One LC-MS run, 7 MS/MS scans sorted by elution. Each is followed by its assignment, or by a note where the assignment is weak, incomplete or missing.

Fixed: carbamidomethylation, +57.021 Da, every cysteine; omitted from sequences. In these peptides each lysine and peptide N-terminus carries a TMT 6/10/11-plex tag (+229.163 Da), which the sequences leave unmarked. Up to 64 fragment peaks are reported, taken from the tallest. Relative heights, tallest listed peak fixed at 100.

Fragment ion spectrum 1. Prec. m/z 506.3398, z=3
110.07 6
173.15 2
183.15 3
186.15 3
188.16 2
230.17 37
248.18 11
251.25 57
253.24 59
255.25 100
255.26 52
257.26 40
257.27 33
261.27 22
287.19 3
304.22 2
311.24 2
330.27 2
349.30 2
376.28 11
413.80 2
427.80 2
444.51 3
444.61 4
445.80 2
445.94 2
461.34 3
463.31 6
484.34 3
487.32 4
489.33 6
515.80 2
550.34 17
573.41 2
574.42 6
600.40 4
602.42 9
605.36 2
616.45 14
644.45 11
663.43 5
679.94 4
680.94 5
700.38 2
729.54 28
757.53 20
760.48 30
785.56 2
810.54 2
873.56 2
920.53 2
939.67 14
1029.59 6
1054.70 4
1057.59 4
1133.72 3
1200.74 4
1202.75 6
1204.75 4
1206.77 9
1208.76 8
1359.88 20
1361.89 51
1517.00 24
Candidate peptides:
  GKLPISSK, 0.99
Chemical formula: C61[13C]12H128N13[15N]3O17
Protein's organism: Cyprinodon variegatus
Peak labels:
376.28  y_1
463.31  y_2
550.34  y_3
663.43  y_4
760.48  y_5
873.56  y_6
287.19  b_1
644.45  b_2
757.53  b_3
427.80  b_4^2
484.34  b_5^2
1054.70  b_6
616.45  a_2
729.54  a_3
1517.00  parent
230.17  intact tag

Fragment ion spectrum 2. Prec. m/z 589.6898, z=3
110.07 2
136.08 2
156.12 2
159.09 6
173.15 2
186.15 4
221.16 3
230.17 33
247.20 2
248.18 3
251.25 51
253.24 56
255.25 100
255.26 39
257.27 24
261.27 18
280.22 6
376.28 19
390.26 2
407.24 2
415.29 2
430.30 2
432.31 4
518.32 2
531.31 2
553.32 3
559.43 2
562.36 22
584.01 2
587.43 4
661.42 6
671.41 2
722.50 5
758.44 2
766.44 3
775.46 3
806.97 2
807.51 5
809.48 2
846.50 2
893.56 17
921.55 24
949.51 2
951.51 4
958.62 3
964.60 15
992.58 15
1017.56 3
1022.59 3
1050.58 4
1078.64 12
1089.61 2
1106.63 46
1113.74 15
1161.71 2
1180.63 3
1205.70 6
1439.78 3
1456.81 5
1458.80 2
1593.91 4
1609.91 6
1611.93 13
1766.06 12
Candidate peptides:
  KYGNANVWK, 0.99
Chemical formula: C74[13C]12H134N17[15N]3O19
Peak labels:
376.28  y_1
562.36  y_2
661.42  y_3
775.46  y_4
846.50  y_5
1017.56  y_7
1180.63  y_8
587.43  b_1
807.51  b_3
921.55  b_4
992.58  b_5
1106.63  b_6
1205.70  b_7
758.44  y_4-NH3
1089.61  b_6-NH3
559.43  a_1
722.50  a_2
893.56  a_4
964.60  a_5
1078.64  a_6
584.01  parent-NH3^3
136.08  Y immonium
159.09  W immonium
230.17  intact tag

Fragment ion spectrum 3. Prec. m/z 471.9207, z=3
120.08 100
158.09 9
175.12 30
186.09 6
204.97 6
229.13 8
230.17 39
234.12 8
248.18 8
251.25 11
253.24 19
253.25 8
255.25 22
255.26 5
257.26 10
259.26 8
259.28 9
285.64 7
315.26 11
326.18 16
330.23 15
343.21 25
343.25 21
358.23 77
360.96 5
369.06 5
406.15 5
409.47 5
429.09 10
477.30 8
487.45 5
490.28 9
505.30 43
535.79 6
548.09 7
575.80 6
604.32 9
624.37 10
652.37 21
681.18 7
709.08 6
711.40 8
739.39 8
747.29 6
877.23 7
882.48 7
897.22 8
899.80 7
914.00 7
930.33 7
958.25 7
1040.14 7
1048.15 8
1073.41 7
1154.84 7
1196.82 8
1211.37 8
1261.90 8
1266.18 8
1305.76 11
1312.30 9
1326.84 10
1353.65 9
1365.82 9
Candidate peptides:
  QFFSANFPAR, 0.99
Chemical formula: C64[13C]4H97N16[15N]O16
Protein's organism: Cyprinodon variegatus
Peak labels:
175.12  y_1
343.21  y_3
490.28  y_4
604.32  y_5
358.23  b_1
505.30  b_2
652.37  b_3
739.39  b_4
158.09  y_1-NH3
229.13  y_2-NH3
326.18  y_3-NH3
330.23  a_1
477.30  a_2
624.37  a_3
711.40  a_4
186.09  int AN
120.08  F immonium
230.17  intact tag

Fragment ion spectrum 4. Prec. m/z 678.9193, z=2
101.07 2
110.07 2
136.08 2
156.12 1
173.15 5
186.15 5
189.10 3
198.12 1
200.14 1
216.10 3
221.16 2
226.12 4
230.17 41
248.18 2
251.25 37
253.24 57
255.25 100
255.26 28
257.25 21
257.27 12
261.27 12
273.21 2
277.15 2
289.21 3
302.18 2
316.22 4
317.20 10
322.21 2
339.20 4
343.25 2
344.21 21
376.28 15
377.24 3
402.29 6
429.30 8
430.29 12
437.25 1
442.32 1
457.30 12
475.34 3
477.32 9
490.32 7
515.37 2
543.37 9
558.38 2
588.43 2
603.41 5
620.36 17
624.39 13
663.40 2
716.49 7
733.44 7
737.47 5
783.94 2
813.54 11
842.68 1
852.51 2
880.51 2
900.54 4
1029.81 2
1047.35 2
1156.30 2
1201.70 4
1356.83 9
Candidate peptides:
  NIYIFTK, 0.99
Chemical formula: C60[13C]8H107N11[15N]2O15
Protein's organism: Cyprinodon variegatus
Peak labels:
376.28  y_1
477.32  y_2
624.39  y_3
737.47  y_4
900.54  y_5
344.21  b_1
457.30  b_2
620.36  b_3
733.44  b_4
880.51  b_5
316.22  a_1
429.30  a_2
1356.83  parent
136.08  Y immonium
230.17  intact tag
Likely interfering peptide: SIIPQIVK, 2+, precursor 678.46. Ions: b_2 430.29, y_2 475.34, b_3 543.37, y_3 588.43, y_4 716.49, y_5 813.54

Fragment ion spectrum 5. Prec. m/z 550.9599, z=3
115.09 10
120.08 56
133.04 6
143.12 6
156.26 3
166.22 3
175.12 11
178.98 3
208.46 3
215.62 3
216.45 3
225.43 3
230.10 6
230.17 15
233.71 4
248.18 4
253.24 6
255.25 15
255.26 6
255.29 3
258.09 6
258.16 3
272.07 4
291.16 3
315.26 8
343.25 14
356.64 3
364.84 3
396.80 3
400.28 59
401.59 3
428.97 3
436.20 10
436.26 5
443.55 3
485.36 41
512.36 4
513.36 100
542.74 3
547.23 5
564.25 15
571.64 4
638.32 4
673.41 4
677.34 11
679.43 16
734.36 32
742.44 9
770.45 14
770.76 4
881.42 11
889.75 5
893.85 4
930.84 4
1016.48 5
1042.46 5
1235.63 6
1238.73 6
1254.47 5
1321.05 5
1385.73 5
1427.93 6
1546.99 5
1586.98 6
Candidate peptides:
  LGLPCFGLQCTR, 0.99
Chemical formula: C69[13C]4H120N19[15N]O19S2
Protein's organism: Cyprinodon variegatus
Peak labels:
175.12  y_1
436.20  y_3
564.25  y_4
677.34  y_5
734.36  y_6
881.42  y_7
343.25  b_1
400.28  b_2
513.36  b_3
770.45  b_5
258.16  y_2-H2O
547.23  y_4-NH3
315.26  a_1
485.36  a_3
742.44  a_5
230.10  int PC-CO
258.09  int PC
120.08  F immonium
133.04  C(cam) immonium
230.17  intact tag

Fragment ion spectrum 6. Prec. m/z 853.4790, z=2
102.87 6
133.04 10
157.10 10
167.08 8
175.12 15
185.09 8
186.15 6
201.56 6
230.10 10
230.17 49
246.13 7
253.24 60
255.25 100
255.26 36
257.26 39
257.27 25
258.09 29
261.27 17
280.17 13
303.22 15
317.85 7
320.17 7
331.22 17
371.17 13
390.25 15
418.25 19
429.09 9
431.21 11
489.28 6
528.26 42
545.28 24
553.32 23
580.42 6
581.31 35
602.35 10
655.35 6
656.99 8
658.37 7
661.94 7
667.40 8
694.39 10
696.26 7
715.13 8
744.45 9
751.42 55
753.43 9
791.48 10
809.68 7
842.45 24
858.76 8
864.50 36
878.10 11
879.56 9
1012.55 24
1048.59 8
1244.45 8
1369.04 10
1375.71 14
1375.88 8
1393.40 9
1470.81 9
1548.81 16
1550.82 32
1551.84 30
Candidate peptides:
  TSYLGLPSLPCLR, 0.99
Chemical formula: C74[13C]4H129N18[15N]O21S
Protein's organism: Cyprinodon variegatus
Peak labels:
175.12  y_1
545.28  y_4
658.37  y_5
842.45  y_7
331.22  b_1
418.25  b_2
581.31  b_3
694.39  b_4
751.42  b_5
864.50  b_6
1048.59  b_8
431.21  y_3-NH3
528.26  y_4-NH3
303.22  a_1
390.25  a_2
553.32  a_3
371.17  int LPC
133.04  C(cam) immonium
230.17  intact tag

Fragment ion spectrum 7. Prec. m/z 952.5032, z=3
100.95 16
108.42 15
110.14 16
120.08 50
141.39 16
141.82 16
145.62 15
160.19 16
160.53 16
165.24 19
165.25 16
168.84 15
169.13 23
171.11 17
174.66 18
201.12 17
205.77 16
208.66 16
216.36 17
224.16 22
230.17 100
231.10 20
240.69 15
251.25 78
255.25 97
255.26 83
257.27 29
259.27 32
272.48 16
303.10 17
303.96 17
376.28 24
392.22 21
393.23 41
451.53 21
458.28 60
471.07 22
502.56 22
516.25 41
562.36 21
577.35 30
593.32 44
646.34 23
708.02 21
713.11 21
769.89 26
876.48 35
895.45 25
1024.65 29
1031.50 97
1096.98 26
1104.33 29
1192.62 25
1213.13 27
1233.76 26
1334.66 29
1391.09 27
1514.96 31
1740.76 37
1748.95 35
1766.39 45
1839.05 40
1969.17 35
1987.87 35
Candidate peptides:
  VEPGSTCAVFGLGAVGLATVM[Oxidation]GCK, 0.60
Peak labels:
376.28  y_1
593.32  y_3
458.28  b_2
1031.50  b_8
1334.66  b_11
876.48  y_6-CH4SO
120.08  F immonium
230.17  intact tag

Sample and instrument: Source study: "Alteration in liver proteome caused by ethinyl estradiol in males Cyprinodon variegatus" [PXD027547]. Sample organism: Cyprinodon variegatus. Sample conditions: run type: fraction series; material: liver; sex: male; TMT mix: 5 ethinyl estradiol 100 ng/L pools and 5 solvent control (DMSO) pools; time: 7 days exposure. The proteins underwent trypsin digestion. The peptides were measured on LTQ Orbitrap Elite.